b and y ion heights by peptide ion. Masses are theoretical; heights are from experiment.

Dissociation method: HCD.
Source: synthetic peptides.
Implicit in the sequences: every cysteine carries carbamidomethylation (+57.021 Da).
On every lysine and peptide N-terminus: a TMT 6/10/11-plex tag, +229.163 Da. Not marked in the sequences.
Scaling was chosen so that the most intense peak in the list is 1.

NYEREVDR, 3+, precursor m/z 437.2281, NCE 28
175.119, 0.47 y1
195.111, 0.01 y3++
290.146, 0.05 y2
337.683, 0.18 y5++
344.213, 0.07 b1
389.214, 0.09 y3
396.714, 0.09 b4++
402.204, 0.01 y6++
461.235, 0.07 b5++
483.736, 0.03 y7++
507.276, 0.15 b2
510.769, 0.07 b6++
518.257, 0.14 y4
568.283, 1.00 b7++
636.319, 0.11 b3

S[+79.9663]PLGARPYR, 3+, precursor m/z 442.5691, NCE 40
175.119, 0.80 y1
218.121, 0.13 y3++
296.172, 0.04 y4++
331.690, 0.08 y5++
338.182, 0.10 y2
360.201, 0.29 y6++
397.169, 0.44 b1
416.743, 0.16 y7++
435.235, 0.98 y3
446.236, 0.02 b6++
465.269, 1.00 y8++
494.221, 0.02 b2
607.305, 0.03 b3
662.373, 0.01 y5
664.327, 0.03 b4
719.395, 0.04 y6
832.479, 0.02 y7

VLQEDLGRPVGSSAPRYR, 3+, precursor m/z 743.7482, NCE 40
175.119, 0.51 y1
329.239, 0.65 b1
338.182, 0.15 y2
375.206, 0.01 y6++
442.323, 0.39 b2
447.233, 0.02 y8++
545.294, 0.10 y10++
570.381, 0.29 b3
570.832, 0.21 b8++
591.336, 0.07 y4
619.359, 0.02 b9++
651.855, 0.02 y12++
662.373, 0.06 y5
668.893, 0.01 b10++
697.404, 0.02 b11++
699.424, 0.20 b4
708.397, 0.22 y13++
740.920, 0.02 b12++
749.405, 0.04 y6
765.910, 0.02 y14++
784.436, 0.12 b13++
814.451, 1.00 b5
819.954, 0.07 b14++
836.437, 0.05 y7
868.481, 0.06 b15++
893.459, 0.08 y8
894.461, 0.05 y16++
927.535, 0.11 b6
946.531, 0.03 b16++
951.003, 0.06 y17++
984.556, 0.15 b7
992.527, 0.08 y9
1028.063, 0.19 b17++
1089.580, 0.22 y10

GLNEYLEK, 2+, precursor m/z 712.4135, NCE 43
287.192, 1.00 b1
376.276, 0.79 y1
400.276, 0.49 b2
505.318, 0.41 y2
514.319, 0.60 b3
618.402, 0.27 y3
643.361, 0.97 b4
781.466, 0.17 y4
806.425, 0.50 b5
910.508, 0.06 y5
919.509, 0.16 b6
1024.551, 0.03 y6
1048.551, 0.07 b7

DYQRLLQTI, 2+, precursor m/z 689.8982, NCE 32
132.102, 0.17 y1
233.150, 0.42 y2
345.197, 0.90 b1
361.208, 0.11 y3
396.714, 0.44 b4++
453.256, 0.20 b5++
508.260, 0.21 b2
509.798, 0.29 b6++
573.827, 1.00 b7++
624.351, 0.79 b8++
636.319, 0.13 b3
743.477, 0.11 y6
792.420, 0.05 b4
871.536, 0.06 y7
1018.588, 0.10 b6
1034.599, 0.49 y8
1146.647, 0.07 b7

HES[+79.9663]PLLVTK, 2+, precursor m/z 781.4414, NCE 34
367.229, 0.78 b1
376.276, 0.66 y1
477.323, 0.81 y2
496.272, 0.53 b2
576.392, 0.52 y3
689.476, 0.32 y4
802.560, 0.06 y5
873.407, 0.05 b5
899.613, 1.00 y6